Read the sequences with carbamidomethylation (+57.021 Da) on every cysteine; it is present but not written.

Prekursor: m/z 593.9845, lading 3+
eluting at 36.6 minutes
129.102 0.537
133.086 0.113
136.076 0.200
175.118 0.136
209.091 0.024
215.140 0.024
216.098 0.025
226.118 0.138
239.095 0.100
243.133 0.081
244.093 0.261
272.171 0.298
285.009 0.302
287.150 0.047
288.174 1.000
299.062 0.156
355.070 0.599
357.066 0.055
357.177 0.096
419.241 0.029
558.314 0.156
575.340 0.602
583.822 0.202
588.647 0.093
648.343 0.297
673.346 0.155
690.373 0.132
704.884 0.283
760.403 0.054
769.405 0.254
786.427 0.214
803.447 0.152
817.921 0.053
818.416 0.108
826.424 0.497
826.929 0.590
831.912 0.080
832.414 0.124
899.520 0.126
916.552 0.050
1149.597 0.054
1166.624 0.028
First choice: KNELESYILDFRPR
P(correct): 99%
PTMs: none
Chemical formula: C80H126N22O24
Calculated monoisotopic mass: 1778.9315 Da
Intensity explained: 72%
Cleavages seen: 11 of 13
Protein match: Heat shock protein (LMXM_18_1370, E9ARS1)
Position in protein: 607-620
Organism: Leishmania mexicana
Precursor neutral mass: 1778.932 Da
Fragment ions:
175.12,y1
272.17,y2
575.34,y4
288.17,y4²⁺
690.37,y5
803.45,y6
916.55,y7
1166.62,y9
583.82,y9²⁺
648.34,y10²⁺
704.88,y11²⁺
769.41,y12²⁺
826.42,y13²⁺
558.31,y4-NH3
673.35,y5-NH3
786.43,y6-NH3
899.52,y7-NH3
1149.60,y9-NH3
760.40,y12-H2O²⁺
817.92,y13-NH3²⁺
226.12,b2-NH3
215.14,internal-EL-CO
216.10,internal-NE-CO
243.13,internal-EL
244.09,internal-NE
357.18,internal-NEL
136.08,Y immonium
826.93,y13²⁺+i

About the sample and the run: The specimen is from Leishmania mexicana MHOM/GT/2001/U1103. The study defines the protein composition of the Leishmania mexicana promastigote flagellum. Promastigotes were deflagellated by calcium shock and mechanical shearing; isolated flagella and deflagellated cell bodies were each split into detergent-soluble and detergent-insoluble fractions, and the four fractions were compared by label-free spectral index quantitation (SINQ) to find proteins enriched in each. The sample: run type: fraction series; time: promastigote stage; material: deflagellated cell bodies; extract: detergent-soluble (1% octylglucoside supernatant); fraction: gel slice 3. Protein cleavage by trypsin. Instrument | Q Exactive.